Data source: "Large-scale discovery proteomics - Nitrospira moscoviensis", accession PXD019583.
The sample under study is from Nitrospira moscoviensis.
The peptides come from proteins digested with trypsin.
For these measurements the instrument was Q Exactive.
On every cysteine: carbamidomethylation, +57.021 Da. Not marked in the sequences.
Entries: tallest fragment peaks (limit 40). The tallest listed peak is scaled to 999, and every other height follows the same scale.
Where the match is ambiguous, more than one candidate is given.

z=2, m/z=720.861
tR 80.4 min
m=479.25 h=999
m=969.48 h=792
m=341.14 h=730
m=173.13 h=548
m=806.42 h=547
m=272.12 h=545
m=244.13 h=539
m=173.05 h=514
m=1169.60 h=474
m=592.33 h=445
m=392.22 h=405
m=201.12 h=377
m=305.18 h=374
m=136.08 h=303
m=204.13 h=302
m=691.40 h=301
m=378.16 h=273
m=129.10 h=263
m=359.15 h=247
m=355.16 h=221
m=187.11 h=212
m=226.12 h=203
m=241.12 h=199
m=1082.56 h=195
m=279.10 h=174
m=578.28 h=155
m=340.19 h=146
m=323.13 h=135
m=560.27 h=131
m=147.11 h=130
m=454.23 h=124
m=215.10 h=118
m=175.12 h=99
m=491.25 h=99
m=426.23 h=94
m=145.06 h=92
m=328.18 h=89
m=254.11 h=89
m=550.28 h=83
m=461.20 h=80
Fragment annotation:
| m/z | ion |
|---|---|
| 147.11 | y1 +K |
| 204.13 | y2 +G |
| 305.18 | y3 +T |
| 392.22 | y4 +S |
| 479.25 | y5 +S |
| 592.33 | y6 +I |
| 691.40 | y7 +V |
| 806.42 | y8 +D |
| 969.48 | y9 +Y |
| 1082.56 | y10 +L |
| 1169.60 | y11 +S |
| 173.05 | b2 +DG |
| 272.12 | b3 +V |
| 359.15 | b4 +S |
| 129.10 | y1-H2O |
| 187.11 | y2-NH3 |
| 254.11 | b3-H2O |
| 341.14 | b4-H2O |
| 454.23 | b5-H2O |
| 145.06 | a2 |
| 244.13 | a3 |
| 173.13 | internal-SL-CO |
| 201.12 | internal-SL |
| 215.10 | internal-DV |
| 279.10 | internal-YD |
| 328.18 | internal-DVI |
| 378.16 | internal-YDV |
| 491.25 | internal-LYDV |
| 136.08 | imm. Y |
Best candidate: DGVSLYDVISSTGK
How sure: 99%
Competing matches: none
Modifications: none
Molecular formula: C62H101N15O24
Bond coverage: 12 of 13
From protein: Putative NADH-quinone oxidoreductase, subunit G (NITMOv2_0163, A0A0K2G6N0)
Protein positions: 29-42
Measured neutral mass: 1439.707 Da